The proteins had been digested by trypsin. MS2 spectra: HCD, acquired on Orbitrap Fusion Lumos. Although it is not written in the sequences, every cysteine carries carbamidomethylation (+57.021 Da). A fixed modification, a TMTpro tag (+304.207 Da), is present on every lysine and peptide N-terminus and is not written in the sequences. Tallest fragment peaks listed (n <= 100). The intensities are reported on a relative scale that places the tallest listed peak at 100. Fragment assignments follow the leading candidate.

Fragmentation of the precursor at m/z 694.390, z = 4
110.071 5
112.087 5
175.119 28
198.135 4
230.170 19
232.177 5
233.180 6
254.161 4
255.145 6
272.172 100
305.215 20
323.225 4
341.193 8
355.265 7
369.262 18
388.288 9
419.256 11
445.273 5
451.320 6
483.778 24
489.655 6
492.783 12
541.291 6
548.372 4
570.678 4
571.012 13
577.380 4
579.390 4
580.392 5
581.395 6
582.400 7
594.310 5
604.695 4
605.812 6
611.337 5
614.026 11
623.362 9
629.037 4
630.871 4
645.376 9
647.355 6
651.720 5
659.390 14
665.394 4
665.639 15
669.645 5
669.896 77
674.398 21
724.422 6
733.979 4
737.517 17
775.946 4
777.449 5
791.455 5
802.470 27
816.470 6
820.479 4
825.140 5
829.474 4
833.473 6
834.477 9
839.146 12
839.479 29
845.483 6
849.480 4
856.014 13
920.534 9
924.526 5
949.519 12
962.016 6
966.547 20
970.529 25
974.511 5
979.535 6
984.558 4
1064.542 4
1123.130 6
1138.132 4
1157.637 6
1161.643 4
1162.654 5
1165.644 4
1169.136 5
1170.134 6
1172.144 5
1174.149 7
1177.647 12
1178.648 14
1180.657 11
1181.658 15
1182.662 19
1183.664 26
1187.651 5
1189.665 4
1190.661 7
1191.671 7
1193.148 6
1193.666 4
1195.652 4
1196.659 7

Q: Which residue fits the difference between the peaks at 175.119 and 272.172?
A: Between the peaks lies a gap of 97.053, matching proline (P), for which the residue mass is 97.053.

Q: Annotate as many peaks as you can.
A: imm R-NH3 112.087 | y(1) 175.119 | y(2)-H2O 254.161 | y(2)-NH3 255.145 | y(2) 272.172 | tag ion 305.215 | y(3)-H3PO4 341.193 | b(1) 2+ 369.262 | y(7)-H3PO4 2+ 419.256 | y(8)-H3PO4 2+ 483.778 | b(5) 3+ 489.655 | y(9)-H3PO4 2+ 541.291 | b(7) 3+ 571.012 | y(10)-H3PO4 2+ 605.812 | y(5)-H3PO4 611.337 | b(8) 3+ 614.026 | b(9) 3+ 651.720 | p-H3PO4 4+ 669.896 | y(6)-H3PO4 724.422 | b(5) 2+ 733.979 | b(1) 737.517 | b(7) 2+ 856.014 | b(8) 2+ 920.534 | y(8)-H3PO4 966.547 | y(14)-H3PO4 2+ 970.529 | internal PKAEED 974.511

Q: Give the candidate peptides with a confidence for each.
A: KPKAEEDEILNRS(+79.97)PR
How sure: confident, 99%

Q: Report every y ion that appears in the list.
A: y1 and y2.

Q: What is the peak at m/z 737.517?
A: m/z 737.517 is due to b(1), that is, the first residue (K), charge 1+.

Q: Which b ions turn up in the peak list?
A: b1, b5, b7, b8 and b9.